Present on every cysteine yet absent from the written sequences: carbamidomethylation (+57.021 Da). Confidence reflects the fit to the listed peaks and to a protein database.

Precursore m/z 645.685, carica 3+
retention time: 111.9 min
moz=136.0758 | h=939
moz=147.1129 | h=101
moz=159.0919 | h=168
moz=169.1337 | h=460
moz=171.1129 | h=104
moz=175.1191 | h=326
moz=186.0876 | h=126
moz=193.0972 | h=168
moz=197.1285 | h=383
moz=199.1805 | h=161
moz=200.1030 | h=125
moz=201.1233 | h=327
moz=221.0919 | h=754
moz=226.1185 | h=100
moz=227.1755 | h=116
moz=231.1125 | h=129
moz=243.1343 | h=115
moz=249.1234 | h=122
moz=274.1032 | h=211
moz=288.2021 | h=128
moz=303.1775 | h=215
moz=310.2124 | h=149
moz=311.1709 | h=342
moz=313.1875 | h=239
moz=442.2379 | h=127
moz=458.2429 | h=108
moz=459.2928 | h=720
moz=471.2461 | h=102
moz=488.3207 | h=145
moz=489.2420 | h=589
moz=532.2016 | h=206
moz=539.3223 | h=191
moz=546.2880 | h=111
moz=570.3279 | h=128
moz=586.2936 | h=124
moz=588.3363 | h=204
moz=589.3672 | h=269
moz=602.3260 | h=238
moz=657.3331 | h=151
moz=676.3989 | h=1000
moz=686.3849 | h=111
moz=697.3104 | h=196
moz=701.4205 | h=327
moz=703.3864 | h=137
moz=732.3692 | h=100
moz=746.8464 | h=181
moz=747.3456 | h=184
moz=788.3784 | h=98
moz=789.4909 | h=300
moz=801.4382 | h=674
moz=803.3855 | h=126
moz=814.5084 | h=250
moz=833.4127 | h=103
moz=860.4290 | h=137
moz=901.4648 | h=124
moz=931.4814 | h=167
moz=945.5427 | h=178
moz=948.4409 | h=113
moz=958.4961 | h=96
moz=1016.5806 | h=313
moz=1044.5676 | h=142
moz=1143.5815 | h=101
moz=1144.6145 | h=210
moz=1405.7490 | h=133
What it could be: {"YGLPVNFQAMLLEPSKK": "high, 99%"}
Elemental formula: C90H143N21O24S
From protein: V-type proton ATPase subunit C (NEMVEDRAFT_v1g160000, A7RL79)
Position in protein: 308-324
Assignments: 147.1129 = y1, 459.2928 = y4, 588.3363 = y5, 701.4205 = y6, 814.5084 = y7, 945.5427 = y8, 1016.5806 = y9, 1405.7490 = y12, 703.3864 = y12(2+), 801.4382 = y14(2+), 221.0919 = b2, 570.3279 = y5-H2O, 901.4648 = b8-H2O, 193.0972 = a2, 310.2124 = internal LPV, 311.1709 = internal PVN, 313.1875 = internal PSK, 458.2429 = internal PVNF, 489.2420 = internal VNFQ, 657.3331 = internal PVNFQA, 136.0758 = immonium Y
Likely also present: TPLNLFQSGGQISTTVLR/3 at m/z 644.69, with 175.1191 = y1, 288.2021 = y2, 488.3207 = y4, 539.3223 = b5, 589.3672 = y5, 676.3989 = y6, 686.3849 = b6, 958.4961 = b9, 1143.5815 = b11

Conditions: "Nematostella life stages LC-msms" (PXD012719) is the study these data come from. The specimen is from Nematostella vectensis. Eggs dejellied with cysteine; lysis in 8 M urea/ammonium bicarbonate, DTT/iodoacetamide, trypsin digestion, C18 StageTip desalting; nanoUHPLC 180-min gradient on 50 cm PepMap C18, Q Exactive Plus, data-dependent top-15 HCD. Enzyme used for proteolysis: trypsin. Ion dissociation was performed by HCD.